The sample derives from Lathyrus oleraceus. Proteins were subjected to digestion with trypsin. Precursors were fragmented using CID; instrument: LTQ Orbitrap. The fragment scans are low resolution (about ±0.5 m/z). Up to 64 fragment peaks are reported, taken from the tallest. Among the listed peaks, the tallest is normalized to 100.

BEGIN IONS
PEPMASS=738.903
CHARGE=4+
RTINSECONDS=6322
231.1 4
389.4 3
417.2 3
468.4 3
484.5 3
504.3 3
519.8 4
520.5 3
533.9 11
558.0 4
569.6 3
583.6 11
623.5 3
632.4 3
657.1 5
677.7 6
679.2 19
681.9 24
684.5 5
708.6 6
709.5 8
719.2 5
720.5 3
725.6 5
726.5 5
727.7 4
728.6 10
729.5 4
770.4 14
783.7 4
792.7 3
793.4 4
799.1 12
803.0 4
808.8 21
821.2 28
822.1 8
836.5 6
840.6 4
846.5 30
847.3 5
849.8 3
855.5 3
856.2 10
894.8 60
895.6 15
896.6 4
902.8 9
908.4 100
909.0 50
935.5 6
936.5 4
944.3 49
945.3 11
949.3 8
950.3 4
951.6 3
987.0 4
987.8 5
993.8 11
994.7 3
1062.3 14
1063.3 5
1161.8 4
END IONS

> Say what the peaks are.
504.3 is y(4), 632.4 is y(5), 679.2 is y(12)^2, 728.6 is y(13)^2, 792.7 is y(14)^2, 821.2 is y(15)^2, 894.8 is y(16)^2, 993.8 is y(18)^2, 770.4 is y(21)^3, 808.8 is y(22)^3, 908.4 is y(24)^3, 231.1 is b(2), 417.2 is b(3), 533.9 is b(9)^2, 583.6 is b(10)^2, 799.1 is b(14)^2, 846.5 is b(15)-H2O^2 or y(23)^3, 944.3 is y(17)^2 or y(8), 1062.3 is y(19)^2 or b(19)^2

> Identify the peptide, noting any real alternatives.
TEWLDGKHVVFGQVIEGLNVVKDIEK
Confidence in the match: 0.99

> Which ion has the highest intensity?
m/z 908.4 is assigned as y(24)^3, that is, the last 24 residues (WLDGKHVVFGQVIEGLNVVKDIEK), charge 3+.